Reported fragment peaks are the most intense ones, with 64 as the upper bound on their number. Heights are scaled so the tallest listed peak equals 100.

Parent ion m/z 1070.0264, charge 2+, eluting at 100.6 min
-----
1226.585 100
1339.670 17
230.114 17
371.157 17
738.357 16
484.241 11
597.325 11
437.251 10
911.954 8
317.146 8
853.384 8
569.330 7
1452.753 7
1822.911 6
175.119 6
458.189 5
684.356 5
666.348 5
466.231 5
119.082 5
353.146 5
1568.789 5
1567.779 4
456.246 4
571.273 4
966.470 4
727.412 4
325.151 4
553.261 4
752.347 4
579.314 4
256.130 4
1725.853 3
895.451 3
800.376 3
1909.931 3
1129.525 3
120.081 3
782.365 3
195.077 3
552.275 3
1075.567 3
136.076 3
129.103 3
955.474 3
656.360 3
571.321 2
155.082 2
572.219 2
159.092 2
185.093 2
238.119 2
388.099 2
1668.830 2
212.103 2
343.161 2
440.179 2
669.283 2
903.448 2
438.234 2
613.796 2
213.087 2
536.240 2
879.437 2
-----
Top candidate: TQSPGTDLLPYLDWDYVR (0.99)
Molecular formula: C98H143N23O31
Precursor error: +2.9 ppm
Backbone bonds with an ion: 15 of 17
Protein match: Protein Shroom1 (SHROOM1, Q2M3G4)
Residues: 47-64
Protein's organism: Homo sapiens
Neutral mass: 2138.038 Da
Fragment assignments: 175.12 [y1+]; 437.25 [y3+]; 552.28 [y4+]; 738.36 [y5+]; 853.38 [y6+]; 966.47 [y7+]; 1129.53 [y8+]; 1226.59 [y9+]; 613.80 [y9++]; 1339.67 [y10+]; 1452.75 [y11+]; 1567.78 [y12+]; 1668.83 [y13+]; 1725.85 [y14+]; 1822.91 [y15+]; 911.95 [y15++]; 1909.93 [y16+]; 955.47 [y16++]; 230.11 [b2+]; 317.15 [b3+]; 800.38 [b8+]; 903.45 [y15-NH3++]; 212.10 [b2-H2O+]; 213.09 [b2-NH3+]; 669.28 [b7-H2O+]; 782.37 [b8-H2O+]; 895.45 [b9-H2O+]; 155.08 [internal PG]; 185.09 [internal SP]; 238.12 [internal PGT-H2O]; 256.13 [internal PGT]; 343.16 [internal SPGT]; 371.16 [internal PGTD]; 484.24 [internal PGTDL]; 597.33 [internal PGTDLL]; 136.08 [immonium Y]; 159.09 [immonium W]; 1568.79 [y12+ M+1]

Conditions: Species of origin: Homo sapiens. The sample: material: kidney tissue; method: LC-MS/MS, Q Exactive HF. Cleavage enzyme: trypsin. Fragment ions were generated by HCD.